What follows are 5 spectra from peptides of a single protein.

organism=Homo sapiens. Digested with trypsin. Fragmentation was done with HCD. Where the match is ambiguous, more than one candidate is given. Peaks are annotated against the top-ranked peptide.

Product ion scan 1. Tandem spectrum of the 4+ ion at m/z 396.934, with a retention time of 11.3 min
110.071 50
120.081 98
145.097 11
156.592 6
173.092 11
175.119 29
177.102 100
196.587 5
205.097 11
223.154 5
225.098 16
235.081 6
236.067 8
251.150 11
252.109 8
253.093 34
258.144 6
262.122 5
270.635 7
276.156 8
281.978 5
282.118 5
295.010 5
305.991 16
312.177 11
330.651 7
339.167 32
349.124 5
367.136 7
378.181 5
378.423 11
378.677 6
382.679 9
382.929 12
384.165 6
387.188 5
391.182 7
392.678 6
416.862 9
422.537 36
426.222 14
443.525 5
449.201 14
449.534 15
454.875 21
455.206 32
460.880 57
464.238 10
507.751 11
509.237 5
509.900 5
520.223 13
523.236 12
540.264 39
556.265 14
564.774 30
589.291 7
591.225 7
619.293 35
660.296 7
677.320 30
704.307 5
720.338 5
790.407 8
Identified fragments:
  177.102 a2
  120.081 F immonium
  460.880 y11+++
  110.071 H immonium
  540.264 y4
  422.537 y10+++
  253.093 internal-DH
  339.167 y5++
  677.320 y5
  564.774 y9++
  175.119 y1
  225.098 internal-SH
  556.265 y9-NH3++
  426.222 y3
  523.236 b9++
  382.929 y12++++ M+1
  312.177 y2
  507.751 y8++
  251.150 internal-HL
  205.097 b2
  464.238 y7++
  382.679 y12++++
  790.407 y6
  252.109 internal-HN
  367.136 internal-DHN
  270.635 y4++
  330.651 y5-NH3++
  660.296 y5-NH3
  156.592 y2++
  392.678 precursor-NH3++++
  387.188 y6-NH3++
  509.900 y12+++
  262.122 y4-NH3++
  223.154 internal-HL-CO
Interpretation: GFDHNSHLHNNHR 99%

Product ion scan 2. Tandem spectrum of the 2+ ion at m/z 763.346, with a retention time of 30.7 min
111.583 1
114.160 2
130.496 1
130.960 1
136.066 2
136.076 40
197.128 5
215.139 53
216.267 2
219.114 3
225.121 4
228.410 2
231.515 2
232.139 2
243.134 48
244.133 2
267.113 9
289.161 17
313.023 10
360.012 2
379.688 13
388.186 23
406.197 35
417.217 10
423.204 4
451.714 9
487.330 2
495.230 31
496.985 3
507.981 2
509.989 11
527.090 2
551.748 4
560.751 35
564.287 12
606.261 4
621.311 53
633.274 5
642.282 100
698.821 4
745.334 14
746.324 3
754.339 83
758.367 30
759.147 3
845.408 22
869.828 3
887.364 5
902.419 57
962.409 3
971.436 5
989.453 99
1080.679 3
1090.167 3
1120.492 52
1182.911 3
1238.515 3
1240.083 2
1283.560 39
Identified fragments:
  642.282 y12++
  989.453 y10
  754.339 precursor-H2O++
  902.419 y9
  621.311 y6
  215.139 a2
  1120.492 y11
  243.134 b2
  136.076 Y immonium
  1283.560 y12
  406.197 b3
  560.751 y11++
  495.230 y10++
  758.367 y7
  388.186 b3-H2O
  845.408 y8
  289.161 y3
  379.688 y7++
  564.287 y5
  417.217 y4
  451.714 y9++
  633.274 y12-H2O++
  887.364 b8-H2O
  971.436 y10-H2O
  698.821 y13++
  606.261 b5-H2O
  551.748 y11-H2O++
  423.204 y8++
  225.121 b2-H2O
  962.409 b9
  232.139 y2
Interpretation: EIYMSGSHGFQGGR 99%

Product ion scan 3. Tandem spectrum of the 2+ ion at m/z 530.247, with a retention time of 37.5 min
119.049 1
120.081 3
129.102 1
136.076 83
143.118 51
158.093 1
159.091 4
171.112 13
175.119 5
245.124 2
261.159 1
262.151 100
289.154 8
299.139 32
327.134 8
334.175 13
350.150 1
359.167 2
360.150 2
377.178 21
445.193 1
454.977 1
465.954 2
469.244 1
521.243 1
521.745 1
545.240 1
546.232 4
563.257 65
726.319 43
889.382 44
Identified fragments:
  262.151 y2
  136.076 Y immonium
  563.257 y4
  143.118 a2
  889.382 y6
  726.319 y5
  299.139 internal-YY-CO
  377.178 y3
  334.175 b3
  171.112 b2
  327.134 internal-YY
  175.119 y1
  159.091 W immonium
  546.232 y4-NH3
  245.124 y2-NH3
  360.150 y3-NH3
  359.167 y3-H2O
  521.745 precursor-H2O++ M+1
  445.193 y6++
  545.240 y4-H2O
  158.093 y1-NH3
  521.243 precursor-H2O++
  350.150 internal-YW
Interpretation: GIYYWN[Deamidated]SR 99%

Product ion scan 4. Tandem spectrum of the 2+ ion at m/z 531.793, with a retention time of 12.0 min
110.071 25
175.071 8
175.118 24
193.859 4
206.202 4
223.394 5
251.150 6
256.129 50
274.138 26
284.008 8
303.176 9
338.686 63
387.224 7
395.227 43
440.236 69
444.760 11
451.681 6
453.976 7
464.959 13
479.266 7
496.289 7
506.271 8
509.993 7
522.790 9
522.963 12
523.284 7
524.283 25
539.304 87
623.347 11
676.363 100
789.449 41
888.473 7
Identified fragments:
  676.363 y5
  539.304 y4
  440.236 y3
  338.686 y5++
  256.129 b3-H2O
  395.227 y6++
  789.449 y6
  274.138 b3
  524.283 b5
  110.071 H immonium
  175.118 y1
  623.347 b6
  444.760 y7++
  522.790 precursor-H2O++
  303.176 y2
  175.071 b2
  506.271 b5-H2O
  496.289 a5
  523.284 precursor-NH3++
  888.473 b8
  387.224 b4
  479.266 y8-H2O++
  251.150 internal-LH
Interpretation: SSVLHVHQR 99%

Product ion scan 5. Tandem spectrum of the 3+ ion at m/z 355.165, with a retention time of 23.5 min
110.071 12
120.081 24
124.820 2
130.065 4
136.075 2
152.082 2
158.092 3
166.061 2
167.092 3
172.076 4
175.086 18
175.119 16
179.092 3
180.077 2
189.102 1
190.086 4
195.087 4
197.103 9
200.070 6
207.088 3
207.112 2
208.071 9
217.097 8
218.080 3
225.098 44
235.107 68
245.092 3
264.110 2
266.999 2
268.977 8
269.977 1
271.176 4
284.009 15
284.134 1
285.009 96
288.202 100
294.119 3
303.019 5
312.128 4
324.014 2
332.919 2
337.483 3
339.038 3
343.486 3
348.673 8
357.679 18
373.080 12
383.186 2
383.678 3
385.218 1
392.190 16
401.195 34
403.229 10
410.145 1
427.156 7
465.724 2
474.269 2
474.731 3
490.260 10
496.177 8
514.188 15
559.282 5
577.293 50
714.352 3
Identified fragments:
  288.202 y2
  235.107 a2
  577.293 y5
  225.098 internal-SH
  401.195 y7++
  120.081 F immonium
  357.679 y6++
  392.190 y7-H2O++
  175.119 y1
  110.071 H immonium
  490.260 y4
  403.229 y3
  197.103 internal-SH-CO
  348.673 y6-H2O++
  427.156 internal-HSSD
  559.282 y5-H2O
  271.176 y2-NH3
  312.128 internal-SHS
  474.731 y8++
  714.352 y6
  158.092 y1-NH3
  245.092 b2-H2O
  294.119 internal-SHS-H2O
  207.088 internal-SH-H2O
  465.724 y8-H2O++
  385.218 y3-H2O
Interpretation: DFSHSSDLR 99%

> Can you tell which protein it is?
Zinc finger protein 214 (ZNF214, Q9UL59).

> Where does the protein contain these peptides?
EIYMSGSHGFQGGR (153-166), GIYYWNSR (226-233), SSVLHVHQR (370-378), DFSHSSDLR (450-458), GFDHNSHLHNNHR (590-602).

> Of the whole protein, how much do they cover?
53 of 606 residues; coverage 9%.